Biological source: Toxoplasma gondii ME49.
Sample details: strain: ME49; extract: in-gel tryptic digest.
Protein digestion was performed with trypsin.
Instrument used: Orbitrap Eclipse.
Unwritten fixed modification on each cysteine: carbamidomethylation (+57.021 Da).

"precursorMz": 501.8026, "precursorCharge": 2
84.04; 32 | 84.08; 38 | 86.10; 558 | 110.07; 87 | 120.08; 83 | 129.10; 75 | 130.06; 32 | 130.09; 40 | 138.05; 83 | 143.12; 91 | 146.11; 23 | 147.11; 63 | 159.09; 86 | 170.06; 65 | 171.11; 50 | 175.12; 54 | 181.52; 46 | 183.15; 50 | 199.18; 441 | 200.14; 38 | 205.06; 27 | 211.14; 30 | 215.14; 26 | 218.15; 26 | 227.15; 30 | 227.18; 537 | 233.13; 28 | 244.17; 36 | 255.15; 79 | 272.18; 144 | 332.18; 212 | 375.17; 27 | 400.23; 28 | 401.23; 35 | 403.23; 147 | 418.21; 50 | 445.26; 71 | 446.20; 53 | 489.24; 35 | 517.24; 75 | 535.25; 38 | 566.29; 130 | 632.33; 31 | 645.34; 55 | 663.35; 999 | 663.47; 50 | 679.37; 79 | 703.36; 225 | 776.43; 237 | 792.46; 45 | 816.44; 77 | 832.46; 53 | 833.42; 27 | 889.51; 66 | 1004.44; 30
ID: LLIPYGGAAK - almost certain, 99%
Molecular formula: C48H79N11O12
Monoisotopic mass: 1001.5910 Da
Precursor error: -0.3 ppm
Intensity explained: 66%
Backbone bonds with an ion: 7 of 9
Protein: SWI2/SNF2 ISWI-like SANT (SANT, S8GK42)
Protein positions: 1080-1089
Precursor neutral mass: 1001.591 Da
Fragment matches: 84.08: immonium K-NH3 | 86.10: immonium L/I | 129.10: y1-H2O | 130.09: y1-NH3 | 147.11: y1 | 183.15: int(IP-CO) | 199.18: a2 | 211.14: int(IP) | 218.15: y2 | 227.18: b2 | 332.18: y7^2 | 375.17: int(PYGG) | 403.23: y5 | 445.26: y9^2 | 446.20: int(PYGGA) | 517.24: int(PYGGAA) | 566.29: y6 | 663.35: y7 | 776.43: y8 | 889.51: y9